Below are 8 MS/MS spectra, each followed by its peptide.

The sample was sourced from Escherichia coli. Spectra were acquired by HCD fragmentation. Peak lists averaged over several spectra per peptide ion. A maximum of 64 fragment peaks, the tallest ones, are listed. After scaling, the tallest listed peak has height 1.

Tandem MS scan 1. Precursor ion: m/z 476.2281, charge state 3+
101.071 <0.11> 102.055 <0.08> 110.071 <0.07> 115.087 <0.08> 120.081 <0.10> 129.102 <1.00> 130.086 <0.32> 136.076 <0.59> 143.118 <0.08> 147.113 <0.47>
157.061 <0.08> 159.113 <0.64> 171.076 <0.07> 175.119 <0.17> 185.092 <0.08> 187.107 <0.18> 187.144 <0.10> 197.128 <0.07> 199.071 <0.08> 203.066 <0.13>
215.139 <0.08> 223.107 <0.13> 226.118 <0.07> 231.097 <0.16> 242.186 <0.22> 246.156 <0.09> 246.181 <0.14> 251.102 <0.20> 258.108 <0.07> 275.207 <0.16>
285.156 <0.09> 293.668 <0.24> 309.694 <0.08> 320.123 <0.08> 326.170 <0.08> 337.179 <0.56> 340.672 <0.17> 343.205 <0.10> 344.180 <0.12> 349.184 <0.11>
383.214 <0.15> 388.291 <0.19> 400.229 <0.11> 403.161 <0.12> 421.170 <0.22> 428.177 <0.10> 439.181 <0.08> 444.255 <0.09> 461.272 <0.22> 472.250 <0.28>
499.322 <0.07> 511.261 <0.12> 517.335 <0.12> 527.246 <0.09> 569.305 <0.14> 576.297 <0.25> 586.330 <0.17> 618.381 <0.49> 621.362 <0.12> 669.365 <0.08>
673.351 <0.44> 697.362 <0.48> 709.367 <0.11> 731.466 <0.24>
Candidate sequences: {"YSSTISDPDTNVK": 0.99}
Order not fixed by the main ion series: Y1-S2, S3-T4, I5-D7, T10-N11
Interpreted peaks: 129.102 y1-H2O; 130.086 y1-NH3; 136.076 imm(Y); 147.113 y1; 223.107 a2; 246.181 y2; 251.102 b2; 320.123 b3-H2O; 337.179 y6(2+); 421.170 b4-H2O; 428.177 int. PDTN; 439.181 b4; 461.272 y4; 527.246 int. PDTNV; 576.297 y5; 673.351 y6

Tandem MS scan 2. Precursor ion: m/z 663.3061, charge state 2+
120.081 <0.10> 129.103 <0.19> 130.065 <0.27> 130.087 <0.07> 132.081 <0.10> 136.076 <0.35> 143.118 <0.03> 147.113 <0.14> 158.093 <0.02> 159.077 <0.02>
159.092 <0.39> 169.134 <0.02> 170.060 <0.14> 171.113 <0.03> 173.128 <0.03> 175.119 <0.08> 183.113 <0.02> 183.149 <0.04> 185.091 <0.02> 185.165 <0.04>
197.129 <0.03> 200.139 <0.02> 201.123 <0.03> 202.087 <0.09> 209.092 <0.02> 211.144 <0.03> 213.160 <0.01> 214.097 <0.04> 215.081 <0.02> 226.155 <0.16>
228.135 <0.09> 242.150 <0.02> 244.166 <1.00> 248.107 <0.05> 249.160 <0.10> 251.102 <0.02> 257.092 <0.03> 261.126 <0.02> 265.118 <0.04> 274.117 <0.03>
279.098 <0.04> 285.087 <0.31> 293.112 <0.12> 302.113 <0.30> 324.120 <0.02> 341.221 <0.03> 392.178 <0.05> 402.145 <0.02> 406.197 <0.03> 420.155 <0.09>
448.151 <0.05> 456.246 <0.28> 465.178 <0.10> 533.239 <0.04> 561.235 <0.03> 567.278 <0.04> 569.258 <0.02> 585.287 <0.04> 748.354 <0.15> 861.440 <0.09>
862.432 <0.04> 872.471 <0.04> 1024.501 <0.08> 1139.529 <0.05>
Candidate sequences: {"WDYLYEPDPK": 0.99}
Order not fixed by the main ion series: P7-D8
Interpreted peaks: 129.103 y1-H2O; 130.087 y1-NH3; 136.076 imm(Y); 147.113 y1; 159.092 imm(W); 226.155 y2-H2O; 244.166 y2; 251.102 int. DY-CO; 265.118 int. YE-CO; 274.117 a2; 279.098 int. DY; 293.112 int. YE; 302.113 b2; 392.178 int. DYL; 406.197 int. LYE; 456.246 y4; 465.178 b3; 567.278 y5-H2O; 569.258 int. YLYE; 585.287 y5; 748.354 y6; 861.440 y7; 862.432 y7 iso1; 1024.501 y8; 1139.529 y9

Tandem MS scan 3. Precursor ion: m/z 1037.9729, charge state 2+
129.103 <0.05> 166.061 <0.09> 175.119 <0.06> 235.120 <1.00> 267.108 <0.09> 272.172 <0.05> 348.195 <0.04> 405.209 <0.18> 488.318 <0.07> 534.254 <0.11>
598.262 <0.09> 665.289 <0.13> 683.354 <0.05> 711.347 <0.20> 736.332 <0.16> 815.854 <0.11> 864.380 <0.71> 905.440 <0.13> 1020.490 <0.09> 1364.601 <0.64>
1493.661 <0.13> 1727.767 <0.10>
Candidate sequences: {"YAIPHEPSSEEVAMESNGK": 0.90}
Order not fixed by the main ion series: Y1-I3, P7-V12, S16-K19
Interpreted peaks: 129.103 y1-H2O; 235.120 int. PH; 267.108 int. HE; 348.195 b3; 405.209 y4; 534.254 y5; 665.289 y6; 683.354 a6; 711.347 b6; 736.332 y7; 815.854 y15(2+); 864.380 y16(2+); 1364.601 y13; 1493.661 y14; 1727.767 y16

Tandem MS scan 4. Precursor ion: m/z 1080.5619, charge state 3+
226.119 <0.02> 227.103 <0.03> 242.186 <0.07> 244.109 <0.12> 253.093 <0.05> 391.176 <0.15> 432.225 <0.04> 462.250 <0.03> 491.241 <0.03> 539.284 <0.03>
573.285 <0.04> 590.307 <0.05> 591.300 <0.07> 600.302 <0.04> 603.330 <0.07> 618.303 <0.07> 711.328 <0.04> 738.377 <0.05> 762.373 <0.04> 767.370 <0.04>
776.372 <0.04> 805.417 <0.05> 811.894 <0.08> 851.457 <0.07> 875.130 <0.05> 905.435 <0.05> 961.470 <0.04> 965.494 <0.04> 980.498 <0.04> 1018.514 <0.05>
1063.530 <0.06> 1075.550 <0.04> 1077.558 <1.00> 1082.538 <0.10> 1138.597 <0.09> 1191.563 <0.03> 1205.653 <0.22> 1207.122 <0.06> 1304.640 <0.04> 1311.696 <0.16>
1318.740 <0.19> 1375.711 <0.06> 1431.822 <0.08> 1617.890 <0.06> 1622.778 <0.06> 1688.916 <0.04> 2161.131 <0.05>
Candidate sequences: {"WGFVGAPLHDPC[Carbamidomethyl]TIAWLLKPELFTSVER": 0.99}
Order not fixed by the main ion series: W1-G2, V4-A6, P7-H9, D10-I14, S25-R28
Interpreted peaks: 226.119 int. GAP; 227.103 int. PE; 242.186 int. LK; 244.109 b2; 253.093 int. HD; 391.176 b3; 539.284 y9(2+); 590.307 a6; 591.300 y5; 600.302 b6-H2O; 603.330 y10(2+); 618.303 b6; 738.377 y6; 767.370 b14-H2O(2+); 776.372 b14(2+); 811.894 b15(2+); 851.457 y7; 961.470 b17(2+); 965.494 b9; 980.498 y8; 1077.558 y9; 1205.653 y10; 1311.696 y22(2+); 1318.740 y11; 1375.711 b24(2+); 1431.822 y12; 1617.890 y13; 1622.778 b15; 1688.916 y14

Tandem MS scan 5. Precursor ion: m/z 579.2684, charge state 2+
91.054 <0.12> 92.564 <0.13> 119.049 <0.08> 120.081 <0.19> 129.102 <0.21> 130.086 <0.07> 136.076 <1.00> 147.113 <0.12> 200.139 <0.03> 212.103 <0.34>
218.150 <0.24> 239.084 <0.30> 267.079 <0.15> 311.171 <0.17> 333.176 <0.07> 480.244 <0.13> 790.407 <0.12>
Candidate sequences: {"YCTPNVFDAK": 0.99}
Order not fixed by the main ion series: Y1-C2, P4-V6
Interpreted peaks: 120.081 imm(F); 129.102 y1-H2O; 130.086 y1-NH3; 136.076 imm(Y); 147.113 y1; 200.139 y2-H2O; 212.103 int. PN; 218.150 y2; 239.084 a2; 267.079 b2; 311.171 int. PNV; 333.176 y3; 480.244 y4; 790.407 y7

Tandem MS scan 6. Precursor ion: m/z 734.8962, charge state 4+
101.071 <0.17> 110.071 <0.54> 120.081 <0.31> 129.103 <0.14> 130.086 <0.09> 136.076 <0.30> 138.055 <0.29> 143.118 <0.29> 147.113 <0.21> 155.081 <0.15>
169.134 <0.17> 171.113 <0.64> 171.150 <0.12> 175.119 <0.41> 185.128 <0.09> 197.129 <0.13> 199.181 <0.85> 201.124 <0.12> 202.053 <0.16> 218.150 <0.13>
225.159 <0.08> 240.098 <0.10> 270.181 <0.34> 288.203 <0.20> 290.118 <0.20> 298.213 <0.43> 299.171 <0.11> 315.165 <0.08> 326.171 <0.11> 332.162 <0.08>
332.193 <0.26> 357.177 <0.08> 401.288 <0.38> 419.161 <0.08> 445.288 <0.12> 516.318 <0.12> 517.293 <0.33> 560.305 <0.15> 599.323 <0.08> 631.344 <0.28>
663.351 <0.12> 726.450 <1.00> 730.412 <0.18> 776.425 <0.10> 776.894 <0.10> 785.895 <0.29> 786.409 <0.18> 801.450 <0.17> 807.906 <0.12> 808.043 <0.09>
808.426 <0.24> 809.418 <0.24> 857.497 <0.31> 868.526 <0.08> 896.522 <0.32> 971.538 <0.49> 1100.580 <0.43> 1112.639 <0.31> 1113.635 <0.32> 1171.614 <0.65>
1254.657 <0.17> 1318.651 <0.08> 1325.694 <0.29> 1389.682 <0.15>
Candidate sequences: {"C[Carbamidomethyl]GIKINLHTQRLIAM[Oxidation]AENMPIDILR": 0.99}
Order not fixed by the main ion series: C1-R11, P20-I21
Interpreted peaks: 101.071 imm(Q); 110.071 imm(H); 175.119 y1; 288.203 y2; 290.118 int. AM[Oxidation]A; 298.213 int. LIA; 326.171 int. PID; 332.162 int. IAM[Oxidation]; 401.288 y3; 419.161 int. AM[Oxidation]AE; 516.318 y4; 726.450 y6; 776.425 y14-CH4SO(2+); 801.450 b14-NH3(2+); 808.426 y14(2+); 857.497 y7; 971.538 y8; 1100.580 y9; 1171.614 y10; 1254.657 y11-CH4SO; 1318.651 y11; 1325.694 y12-CH4SO; 1389.682 y12

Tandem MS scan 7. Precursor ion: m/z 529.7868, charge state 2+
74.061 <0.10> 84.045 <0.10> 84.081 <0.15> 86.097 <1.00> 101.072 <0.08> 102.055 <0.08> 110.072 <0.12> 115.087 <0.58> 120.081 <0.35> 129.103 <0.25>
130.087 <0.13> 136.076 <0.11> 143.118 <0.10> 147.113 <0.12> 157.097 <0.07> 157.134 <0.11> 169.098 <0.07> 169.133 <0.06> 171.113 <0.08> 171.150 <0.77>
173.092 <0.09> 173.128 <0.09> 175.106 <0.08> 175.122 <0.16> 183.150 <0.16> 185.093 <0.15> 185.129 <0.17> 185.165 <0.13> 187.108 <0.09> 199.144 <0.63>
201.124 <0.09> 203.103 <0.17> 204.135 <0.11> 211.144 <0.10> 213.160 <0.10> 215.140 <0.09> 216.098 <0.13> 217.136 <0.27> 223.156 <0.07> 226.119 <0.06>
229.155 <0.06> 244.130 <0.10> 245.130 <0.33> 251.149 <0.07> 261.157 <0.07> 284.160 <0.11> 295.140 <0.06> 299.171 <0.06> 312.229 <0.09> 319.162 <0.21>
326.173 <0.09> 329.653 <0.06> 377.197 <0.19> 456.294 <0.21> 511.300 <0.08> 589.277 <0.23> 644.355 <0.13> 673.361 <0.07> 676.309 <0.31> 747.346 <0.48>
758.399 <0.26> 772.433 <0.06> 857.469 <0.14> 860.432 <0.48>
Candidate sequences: {"VVIASPDAMR": 0.99}
Order not fixed by the main ion series: P6-D7, A8-M9
Interpreted peaks: 86.097 imm(L/I); 171.150 a2; 175.122 y1; 199.144 b2; 295.140 y5(2+); 312.229 b3; 329.653 y6-H2O(2+); 377.197 y3; 589.277 y5; 676.309 y6; 747.346 y7; 860.432 y8

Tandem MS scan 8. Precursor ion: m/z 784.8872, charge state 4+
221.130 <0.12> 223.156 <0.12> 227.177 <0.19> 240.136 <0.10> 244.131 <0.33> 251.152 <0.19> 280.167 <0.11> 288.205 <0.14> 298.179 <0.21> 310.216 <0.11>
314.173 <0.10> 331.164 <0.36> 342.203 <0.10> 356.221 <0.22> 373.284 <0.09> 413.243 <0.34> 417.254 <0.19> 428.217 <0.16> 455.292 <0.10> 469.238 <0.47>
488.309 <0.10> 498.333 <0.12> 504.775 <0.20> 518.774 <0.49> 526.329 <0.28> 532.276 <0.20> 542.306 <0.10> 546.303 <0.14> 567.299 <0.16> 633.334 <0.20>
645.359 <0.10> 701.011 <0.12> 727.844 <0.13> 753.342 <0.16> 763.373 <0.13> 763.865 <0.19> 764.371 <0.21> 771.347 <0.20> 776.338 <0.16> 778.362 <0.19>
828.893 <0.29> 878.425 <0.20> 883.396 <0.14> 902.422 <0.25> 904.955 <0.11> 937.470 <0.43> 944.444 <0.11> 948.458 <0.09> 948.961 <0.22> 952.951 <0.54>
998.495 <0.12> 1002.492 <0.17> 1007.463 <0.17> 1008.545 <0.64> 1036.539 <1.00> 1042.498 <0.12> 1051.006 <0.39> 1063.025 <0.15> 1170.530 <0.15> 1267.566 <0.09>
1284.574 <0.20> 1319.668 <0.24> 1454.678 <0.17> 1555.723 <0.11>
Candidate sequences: {"WTHRGELGVPVTFTTGLNYENMSENRK": 0.99}
Order not fixed by the main ion series: W1-G8, G16-L17, N25-K27
Interpreted peaks: 280.167 int. PVT-H2O; 298.179 int. PVT; 417.254 y3; 469.238 b8(2+); 518.774 b9(2+); 546.303 y4; 567.299 b10(2+); 633.334 y5; 701.011 y18(3+); 727.844 y12(2+); 764.371 y6; 778.362 y13(2+); 828.893 y14(2+); 878.425 y7; 902.422 y15(2+); 937.470 b8; 944.444 y16-NH3(2+); 952.951 y16(2+); 1002.492 y17(2+); 1007.463 y8; 1008.545 a9; 1036.539 b9; 1042.498 y18-NH3(2+); 1051.006 y18(2+); 1170.530 y9; 1284.574 y10; 1454.678 y12; 1555.723 y13